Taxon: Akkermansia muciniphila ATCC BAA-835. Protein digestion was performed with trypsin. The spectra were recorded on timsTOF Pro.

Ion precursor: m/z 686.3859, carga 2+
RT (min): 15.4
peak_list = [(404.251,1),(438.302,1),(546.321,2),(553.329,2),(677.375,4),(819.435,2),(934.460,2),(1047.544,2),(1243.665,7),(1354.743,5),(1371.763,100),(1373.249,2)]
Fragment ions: y4 404.251, b4 438.302, y6 546.321, b5 553.329, parent-H2O++ 677.375, y8 819.435, y9 934.460, y10 1047.544, y12 1243.665, parent 1371.763
Peptide call: KPVLDC(+57.02)IAASGLK, near certain
Mods: carbamidomethylation on C6 | Molecular formula: C60H106N16O18S | Calculated mass: 1370.7592 Da | Backbone bonds with an ion: 6 of 12 | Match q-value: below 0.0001 | Protein: Chaperone protein DnaK (dnaK, B2UKV6) | Taxon: Akkermansia muciniphila | Order not fixed by the main ion series: P2-V3, C6-I7, S10-K13